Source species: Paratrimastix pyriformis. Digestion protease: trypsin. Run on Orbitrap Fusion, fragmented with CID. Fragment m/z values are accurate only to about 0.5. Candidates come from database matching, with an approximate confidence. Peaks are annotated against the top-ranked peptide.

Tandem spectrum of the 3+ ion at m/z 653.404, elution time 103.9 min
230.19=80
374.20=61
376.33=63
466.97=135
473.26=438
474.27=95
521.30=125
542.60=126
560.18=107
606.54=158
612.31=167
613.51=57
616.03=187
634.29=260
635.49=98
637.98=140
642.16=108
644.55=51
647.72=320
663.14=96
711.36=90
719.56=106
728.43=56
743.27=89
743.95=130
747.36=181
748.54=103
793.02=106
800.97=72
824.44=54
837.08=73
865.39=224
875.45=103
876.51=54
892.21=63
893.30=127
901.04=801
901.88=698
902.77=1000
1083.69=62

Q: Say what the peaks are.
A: 473.26 -> y2 | 647.72 -> precursor-H2O+++ | 634.29 -> b4 | 616.03 -> b10++ | 747.36 -> b5 | 612.31 -> y3-NH3 | 606.54 -> y9++ | 466.97 -> b7++ | 542.60 -> y8++ | 521.30 -> b3 | 793.02 -> y12++ | 719.56 -> y11++ | 748.54 -> b5 isotope | 875.45 -> b6 | 663.14 -> y10++ | 474.27 -> y2 isotope | 711.36 -> y4-NH3 or y11-NH3++ | 743.27 -> b12++ | 376.33 -> y1 | 1083.69 -> y8 | 374.20 -> b2 | 613.51 -> y3-NH3 isotope | 728.43 -> y4 | 824.44 -> y5-NH3 | 876.51 -> b6 isotope

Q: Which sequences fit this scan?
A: [TMT6plex]-GSFLLQGANLVRPK[TMT6plex]
Confidence in the match: 99%

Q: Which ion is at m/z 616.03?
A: m/z 616.03 represents b10++, namely the first 10 residues (GSFLLQGANL), charge 2+.

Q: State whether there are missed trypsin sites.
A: No missed sites.

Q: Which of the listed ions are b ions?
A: b2, b3, b4, b5, b6, b7, b10 and b12.

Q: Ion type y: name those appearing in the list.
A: y1, y2, y4, y8, y9, y10, y11 and y12.